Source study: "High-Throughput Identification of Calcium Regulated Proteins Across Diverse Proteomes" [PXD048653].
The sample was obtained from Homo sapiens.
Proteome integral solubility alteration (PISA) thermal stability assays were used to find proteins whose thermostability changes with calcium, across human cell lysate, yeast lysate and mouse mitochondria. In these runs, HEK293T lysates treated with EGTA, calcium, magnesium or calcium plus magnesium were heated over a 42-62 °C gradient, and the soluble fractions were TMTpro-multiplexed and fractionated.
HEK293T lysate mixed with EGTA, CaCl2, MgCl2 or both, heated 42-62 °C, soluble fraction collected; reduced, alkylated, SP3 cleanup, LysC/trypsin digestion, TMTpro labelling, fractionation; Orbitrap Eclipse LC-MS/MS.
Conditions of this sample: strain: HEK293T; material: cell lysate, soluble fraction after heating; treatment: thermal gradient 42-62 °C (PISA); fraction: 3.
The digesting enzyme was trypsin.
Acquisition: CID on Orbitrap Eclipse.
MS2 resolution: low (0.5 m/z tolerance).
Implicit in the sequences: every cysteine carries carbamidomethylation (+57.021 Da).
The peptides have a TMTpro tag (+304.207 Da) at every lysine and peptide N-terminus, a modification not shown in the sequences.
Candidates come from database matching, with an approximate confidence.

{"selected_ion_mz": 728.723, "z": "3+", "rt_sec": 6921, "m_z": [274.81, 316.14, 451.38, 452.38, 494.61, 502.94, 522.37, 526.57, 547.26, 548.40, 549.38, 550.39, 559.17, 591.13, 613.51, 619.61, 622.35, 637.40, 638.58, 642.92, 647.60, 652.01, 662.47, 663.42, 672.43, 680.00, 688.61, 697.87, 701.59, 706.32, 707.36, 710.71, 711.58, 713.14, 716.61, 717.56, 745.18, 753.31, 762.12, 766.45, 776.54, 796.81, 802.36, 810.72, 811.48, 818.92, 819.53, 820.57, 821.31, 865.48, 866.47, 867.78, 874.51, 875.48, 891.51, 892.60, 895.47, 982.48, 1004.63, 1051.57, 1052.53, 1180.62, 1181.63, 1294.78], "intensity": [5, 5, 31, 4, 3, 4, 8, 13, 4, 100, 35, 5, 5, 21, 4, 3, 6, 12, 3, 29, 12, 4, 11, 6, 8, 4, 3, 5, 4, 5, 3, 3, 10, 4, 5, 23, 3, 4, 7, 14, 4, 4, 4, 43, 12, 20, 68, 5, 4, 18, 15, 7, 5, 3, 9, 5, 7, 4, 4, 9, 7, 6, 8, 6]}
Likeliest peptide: FNEGLWEIDNNPK
How sure: 0.99
Alternatives: none close
Chemical formula: C87[13C]14H152N20[15N]4O29 | Monoisotopic mass: 2183.1508 Da | Matched intensity: 44% | Backbone bonds with an ion: 8 of 12 | Source protein: PC4 and SFRS1-interacting protein (PSIP1, O75475) | Protein positions: 77-89 | Organism: Homo sapiens | Measured neutral mass: 2183.147 Da
Labelled peaks:
m/z 451.38: y1
m/z 502.94: y6^2
m/z 526.57: b6^2
m/z 548.40: y2
m/z 549.38: y2+i
m/z 591.13: b7^2
m/z 647.60: b8^2
m/z 662.47: y3
m/z 776.54: y4
m/z 818.92: b11^2
m/z 865.48: b5
m/z 874.51: y5-NH3
m/z 875.48: y5-NH3+i
m/z 891.51: y5
m/z 892.60: y5+i
m/z 1004.63: y6
m/z 1051.57: b6
m/z 1052.53: b6+i
m/z 1180.62: b7